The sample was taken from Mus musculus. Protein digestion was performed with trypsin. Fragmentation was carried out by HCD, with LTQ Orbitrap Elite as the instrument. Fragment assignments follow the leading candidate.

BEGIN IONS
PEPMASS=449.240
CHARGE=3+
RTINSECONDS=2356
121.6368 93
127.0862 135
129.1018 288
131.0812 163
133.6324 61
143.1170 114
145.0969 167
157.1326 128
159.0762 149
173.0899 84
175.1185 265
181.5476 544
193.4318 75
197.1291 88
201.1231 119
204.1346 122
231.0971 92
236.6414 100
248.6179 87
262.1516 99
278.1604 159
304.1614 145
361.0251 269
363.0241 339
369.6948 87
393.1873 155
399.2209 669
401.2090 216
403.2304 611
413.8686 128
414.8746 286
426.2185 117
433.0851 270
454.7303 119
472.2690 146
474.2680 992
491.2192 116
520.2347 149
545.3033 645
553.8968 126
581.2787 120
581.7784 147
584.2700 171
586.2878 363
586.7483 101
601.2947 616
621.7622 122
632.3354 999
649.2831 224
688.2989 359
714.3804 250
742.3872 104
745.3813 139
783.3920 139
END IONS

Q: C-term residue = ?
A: R = arginine.

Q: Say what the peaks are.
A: 175.1185: y1, 304.1614: y2, 403.2304: y3, 474.2680: y4, 545.3033: y5, 632.3354: y6, 601.2947: b5, 714.3804: b6, 401.2090: b7^2+, 584.2700: b5-17, 131.0812: internal SA-28, 159.0762: internal SA, 201.1231: internal IS

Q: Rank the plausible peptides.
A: KQQSEISAAVER
Confidence in the match: near certain, 99%
Alternative assignments: none found

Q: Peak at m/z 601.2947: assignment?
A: Assignment for m/z 601.2947: b5, i.e. the first 5 residues (KQQSE), charge 1+.

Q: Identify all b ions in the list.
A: b5, b6 and b7.

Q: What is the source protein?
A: Protein PRRC2C (Prrc2c, Q3TLH4), residues 451 to 462.